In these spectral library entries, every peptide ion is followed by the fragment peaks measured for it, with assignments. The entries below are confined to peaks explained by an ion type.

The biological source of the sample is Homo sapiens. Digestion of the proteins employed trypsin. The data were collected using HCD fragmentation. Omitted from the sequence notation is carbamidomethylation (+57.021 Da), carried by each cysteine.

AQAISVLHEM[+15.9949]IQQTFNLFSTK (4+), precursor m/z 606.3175
120.081; 64 "Imm-F" | 129.102; 7 "y1-H2O" | 130.086; 4 "y1-NH3" | 147.112; 10 "y1" | 157.133; 41 "int AI-CO" | 172.107; 6 "a2" | 183.076; 50 "b2-NH3" | 185.128; 15 "int AI" |
200.102; 100 "b2" | 200.138; 7 "int NL-CO" | 228.134; 7 "int NL" | 230.149; 4 "y2-H2O" | 242.149; 5 "int IQ" | 248.160; 14 "y2" | 254.112; 4 "b3-NH3" | 257.123; 4 "int QQ" |
262.118; 11 "int FN" | 271.139; 49 "b3" | 335.191; 38 "y3" | 340.161; 5 "int QQT-H2O" | 356.229; 6 "a4" | 358.172; 4 "int QQT" | 375.201; 12 "int FNL" | 384.223; 6 "b4" |
437.251; 4 "int SVLH" | 464.249; 6 "y4-H2O" | 482.259; 41 "y4" | 527.223; 6 "int LHEM[+15.9949]" | 534.279; 4 "y9-H2O 2+" | 548.775; 10 "b10 2+" | 595.343; 22 "y5" | 669.344; 4 "b12 2+" |
692.359; 8 "y6-NH3" | 709.385; 57 "y6" | 839.429; 4 "y7-NH3" | 856.453; 34 "y7" | 939.491; 5 "y8-H2O" | 957.501; 18 "y8" | 1067.550; 7 "y9-H2O" | 1068.542; 9 "y9-NH3" |
1085.559; 7 "y9" | 1096.541; 6 "b10" | 1209.626; 5 "b11"
Estimated probability: 0.99